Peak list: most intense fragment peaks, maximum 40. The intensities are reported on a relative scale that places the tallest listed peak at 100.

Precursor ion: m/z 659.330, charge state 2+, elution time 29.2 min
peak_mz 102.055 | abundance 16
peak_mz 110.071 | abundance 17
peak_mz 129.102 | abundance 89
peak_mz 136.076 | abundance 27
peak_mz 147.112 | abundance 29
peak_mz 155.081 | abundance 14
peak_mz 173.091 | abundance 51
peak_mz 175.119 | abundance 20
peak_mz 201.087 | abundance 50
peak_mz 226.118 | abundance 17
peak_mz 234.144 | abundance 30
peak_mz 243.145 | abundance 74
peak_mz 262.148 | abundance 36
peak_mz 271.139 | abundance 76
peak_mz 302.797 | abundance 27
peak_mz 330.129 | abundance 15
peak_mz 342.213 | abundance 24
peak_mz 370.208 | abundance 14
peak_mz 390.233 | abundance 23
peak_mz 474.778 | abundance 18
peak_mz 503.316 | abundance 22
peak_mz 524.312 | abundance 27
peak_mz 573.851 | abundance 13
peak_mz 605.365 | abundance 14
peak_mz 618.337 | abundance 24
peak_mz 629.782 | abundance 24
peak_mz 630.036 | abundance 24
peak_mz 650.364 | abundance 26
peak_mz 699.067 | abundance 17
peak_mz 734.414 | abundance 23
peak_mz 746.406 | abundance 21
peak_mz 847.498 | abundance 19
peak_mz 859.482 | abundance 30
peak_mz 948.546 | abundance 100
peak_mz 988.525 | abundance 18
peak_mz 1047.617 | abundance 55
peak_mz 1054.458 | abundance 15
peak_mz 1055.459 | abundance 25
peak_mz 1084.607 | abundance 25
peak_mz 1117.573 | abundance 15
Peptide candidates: {"AEEELQDIKDK": "very strong"}
Explained intensity: 33%
Bond coverage: 8 of 10
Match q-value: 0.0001
Protein match: Filamin A-interacting protein 1-like (Filip1l, Q6P6L0)
Observed mass: 1316.645 Da
Order not shown by the fragments: A1-E2, K9-D10
Ion assignments: immonium E = 102.055, y(1)-H2O = 129.102, y(1) = 147.112, a(2) = 173.091, b(2) = 201.087, b(3) = 330.129, y(3) = 390.233, y(4) = 503.316, y(5) = 618.337, y(6) = 746.406, y(7) = 859.482, y(8) = 988.525, y(9) = 1117.573

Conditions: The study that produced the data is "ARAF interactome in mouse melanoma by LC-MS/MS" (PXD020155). The analysed material came from Mus musculus. NP40 lysis; anti-ARAF immunoprecipitation with protein-A magnetic beads; on-bead trypsin/LysC digestion; C18 StageTip desalting; nanoLC on a 50 cm C18 column; Q Exactive HF-X, data-dependent top-20 HCD, label-free. Protease: trypsin. The peptide ions were fragmented by HCD; the mass spectrometer was Q Exactive HF-X.